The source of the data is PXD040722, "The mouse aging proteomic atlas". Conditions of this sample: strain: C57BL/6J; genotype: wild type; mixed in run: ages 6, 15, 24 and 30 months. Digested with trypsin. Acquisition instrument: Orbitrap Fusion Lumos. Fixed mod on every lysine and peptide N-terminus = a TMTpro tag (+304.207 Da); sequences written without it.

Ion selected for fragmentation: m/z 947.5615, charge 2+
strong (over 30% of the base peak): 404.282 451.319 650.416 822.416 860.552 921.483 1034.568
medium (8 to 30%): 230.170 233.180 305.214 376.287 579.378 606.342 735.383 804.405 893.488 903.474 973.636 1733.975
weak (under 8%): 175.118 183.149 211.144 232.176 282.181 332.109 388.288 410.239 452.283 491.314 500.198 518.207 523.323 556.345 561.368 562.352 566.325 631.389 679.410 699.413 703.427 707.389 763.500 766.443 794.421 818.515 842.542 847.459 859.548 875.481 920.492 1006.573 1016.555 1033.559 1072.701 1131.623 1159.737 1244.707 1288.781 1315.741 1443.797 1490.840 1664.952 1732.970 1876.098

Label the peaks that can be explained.
internal-LP-CO = 183.15, internal-LP = 211.14, internal-PLA = 282.18, tag ion = 305.21, internal-SDE = 332.11, a1 = 376.29, b1 = 404.28, internal-PLAQ = 410.24, y1 = 451.32, b2 = 491.31, y2-H2O = 561.37, y2-NH3 = 562.35, y2 = 579.38, b3 = 606.34, y3 = 650.42, a4 = 707.39, b4 = 735.38, y4 = 763.50, a5 = 794.42, b5-H2O = 804.41, b5 = 822.42, y5 = 860.55, a6 = 893.49, b6-H2O = 903.47, b6 = 921.48, y6 = 973.64, a7 = 1006.57, b7-H2O = 1016.56, b7 = 1034.57, y7 = 1072.70, b8 = 1131.62, y8 = 1159.74, b9 = 1244.71, y9 = 1288.78, b10 = 1315.74, b11 = 1443.80, y11 = 1490.84

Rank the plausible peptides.
VSDESVLPLAQK (99%)